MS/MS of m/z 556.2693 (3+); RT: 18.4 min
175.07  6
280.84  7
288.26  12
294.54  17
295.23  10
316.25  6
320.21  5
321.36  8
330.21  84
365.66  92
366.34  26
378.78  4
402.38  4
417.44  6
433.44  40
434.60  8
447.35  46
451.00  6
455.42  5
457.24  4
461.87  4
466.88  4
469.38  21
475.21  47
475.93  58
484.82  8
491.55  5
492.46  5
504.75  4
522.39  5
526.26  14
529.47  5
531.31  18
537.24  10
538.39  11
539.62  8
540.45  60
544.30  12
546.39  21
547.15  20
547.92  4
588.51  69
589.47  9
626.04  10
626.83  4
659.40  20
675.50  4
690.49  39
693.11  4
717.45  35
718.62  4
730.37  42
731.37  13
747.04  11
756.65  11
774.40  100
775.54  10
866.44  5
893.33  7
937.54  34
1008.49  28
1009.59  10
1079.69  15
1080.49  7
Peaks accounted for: 175.07 (y1 +R); 288.26 (y2 +L); 417.44 (y3 +E); 531.31 (y4 +N); 588.51 (y5 +G); 717.45 (y6 +E); 774.40 (y7 +G); 937.54 (y8 +Y); 469.38 (y8(2+)); 1008.49 (y9 +A); 475.21 (b4); 659.40 (b6 +IA); 330.21 (b6(2+)); 365.66 (b7(2+) +A); 447.35 (b8(2+) +Y); 475.93 (b9(2+) +G); 626.04 (b12(2+) +EGN); 690.49 (b13(2+) +E); 747.04 (b14(2+) +L); 378.78 (y7-H2O(2+)); 756.65 (y14-H2O(2+)); 320.21 (b3-H2O); 457.24 (b4-H2O); 466.88 (b9-H2O(2+)); 540.45 (y10(2+) or b10(2+)); 1079.69 (y10 or b10); 589.47 (y5 13C); 718.62 (y6 13C); 775.54 (y7 13C); 1009.59 (y9 13C)
Peptide matches:
  HAEHIAAYGEGNELR (99%)
PTMs: none
Molecular formula: C71H107N23O24
Calculated monoisotopic mass: 1665.7859 Da
Mass error: +0.1 ppm
Explained intensity: 71%
Measured neutral mass: 1665.786 Da

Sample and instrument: The sample: organism: Thraustochytrium sp; strain: ATCC 26185; material: cells; treatment: NaCl 0 g/L. The sample was digested using trypsin. Fragmentation mode: CID. Low-resolution MS/MS; allow 0.5 m/z on fragment masses.